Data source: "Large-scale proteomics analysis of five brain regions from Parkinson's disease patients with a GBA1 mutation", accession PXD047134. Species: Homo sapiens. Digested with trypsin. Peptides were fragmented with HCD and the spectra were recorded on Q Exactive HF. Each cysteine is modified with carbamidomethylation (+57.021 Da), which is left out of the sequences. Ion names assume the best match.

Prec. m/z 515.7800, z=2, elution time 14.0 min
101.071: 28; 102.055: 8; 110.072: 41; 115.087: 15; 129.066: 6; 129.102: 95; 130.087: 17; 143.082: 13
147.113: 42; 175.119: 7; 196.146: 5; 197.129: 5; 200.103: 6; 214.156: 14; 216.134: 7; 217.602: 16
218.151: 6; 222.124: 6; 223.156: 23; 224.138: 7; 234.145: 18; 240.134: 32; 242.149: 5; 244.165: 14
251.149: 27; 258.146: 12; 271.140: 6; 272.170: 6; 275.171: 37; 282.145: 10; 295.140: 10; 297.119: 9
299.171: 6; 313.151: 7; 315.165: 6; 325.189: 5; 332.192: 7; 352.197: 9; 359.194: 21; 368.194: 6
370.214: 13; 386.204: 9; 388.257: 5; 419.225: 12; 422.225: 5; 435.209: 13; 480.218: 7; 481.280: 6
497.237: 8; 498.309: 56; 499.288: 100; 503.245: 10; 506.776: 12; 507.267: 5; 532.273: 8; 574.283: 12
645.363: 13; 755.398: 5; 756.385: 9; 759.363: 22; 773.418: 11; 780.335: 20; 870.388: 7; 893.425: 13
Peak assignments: 147.113 = y1, 275.171 = y2, 532.273 = y4, 645.363 = y5, 773.418 = y6, 258.146 = b2, 386.204 = b3, 499.288 = b4, 756.385 = b6, 129.102 = y1-H2O, 130.087 = y1-NH3, 755.398 = y6-H2O, 240.134 = b2-H2O, 368.194 = b3-H2O, 481.280 = b4-H2O, 102.055 = a1, 506.776 = p-H2O^2, 507.267 = p-NH3^2, 101.071 = immonium Q
Rank 1: EKQIEQQK (prob. 0.99)
Modified residues: none; Molecular formula: C43H75N13O16; Precursor error: -0.0 ppm; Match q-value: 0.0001; Neutral mass: 1029.545 Da